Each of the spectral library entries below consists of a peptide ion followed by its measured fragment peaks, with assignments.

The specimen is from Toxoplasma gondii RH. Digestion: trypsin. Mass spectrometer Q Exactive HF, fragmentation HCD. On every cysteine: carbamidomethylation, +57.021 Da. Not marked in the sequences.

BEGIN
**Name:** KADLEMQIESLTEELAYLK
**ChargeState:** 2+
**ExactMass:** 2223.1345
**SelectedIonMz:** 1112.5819
ProductMz  intensity (%)  ion
170.9793  30
172.0411  37
173.3215  30
183.5981  29
260.1064  36  MQ internal
260.1970  50  y2
302.5348  51
315.1652  55  b3
360.1398  46  TEE internal
423.2617  59  y3
494.3002  81  y4
557.2947  65  b5
560.2487  39
607.3889  39  y5
744.6052  70
816.3839  79  b7
820.9321  29
929.4806  77  b8
966.5181  49  y8
1058.5225  38  b9
1258.6305  38  b11
1295.6672  100  y11
1408.7205  62
1667.8422  49  y14
END
Estimated probability: 99%

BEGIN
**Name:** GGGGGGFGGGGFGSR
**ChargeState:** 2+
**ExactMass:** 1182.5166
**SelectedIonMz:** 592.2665
ProductMz  intensity (%)  ion
84.0449  7
84.0815  9
86.0972  23
87.0559  8  a2
91.0579  7
102.0555  6
110.0718  9
115.0506  13  b2
120.0812  39  imm(F)
127.0505  6
129.1027  11
136.0757  9
147.1132  6
172.0720  10  b3
175.1192  15  y1
177.1027  8
184.0718  16
201.0987  7  a4
229.0942  16  b4
241.0934  17
274.1192  8
286.1140  7  b5
291.1459  7
301.1868  7
319.1728  8  y3
325.1257  13  b6-H2O
331.1385  8
343.1359  6  b6
348.1685  11
355.0698  13
388.1614  7
462.2103  7
472.1980  15  b7-H2O
523.2634  6  y5
580.2840  11  y6
637.3068  26  y7
694.3282  100  y8
841.3937  27  y9
898.4219  16  y10
955.4342  14  y11
END
Estimated probability: 99%

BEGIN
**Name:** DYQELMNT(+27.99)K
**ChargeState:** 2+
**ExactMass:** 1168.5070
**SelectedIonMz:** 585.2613
ProductMz  intensity (%)  ion
84.0451  16  imm(E-H2O)
84.0815  8  imm(K-NH3)
86.0971  23  imm(L/I)
88.0400  18  a1
101.0715  28  imm(Q)
104.0533  6  imm(M)
120.0811  38
129.1026  11  y1-H2O
130.0651  8
136.0759  29  imm(Y)
147.1130  11  y1
175.0866  7
191.0819  6
217.0977  11
219.7588  10
233.0920  8
234.1236  42
245.0928  6
246.0916  7  MN internal
251.1026  100  a2
258.1086  9  QE internal
258.1449  12  y2-H2O
262.1187  13
276.1541  6  y2
279.0978  11  b2
354.1664  6
373.1708  7  y3-NH3
390.1994  19  y3
420.2466  6
437.2102  10  y7-H2O++
521.2392  23  y4
634.3253  20  y5
635.3405  9
748.4307  5
763.3649  15  y6
820.4697  7
874.4008  14  y7-NH3
891.4258  7  y7
906.4896  8
907.5000  17
END
Estimated probability: 90%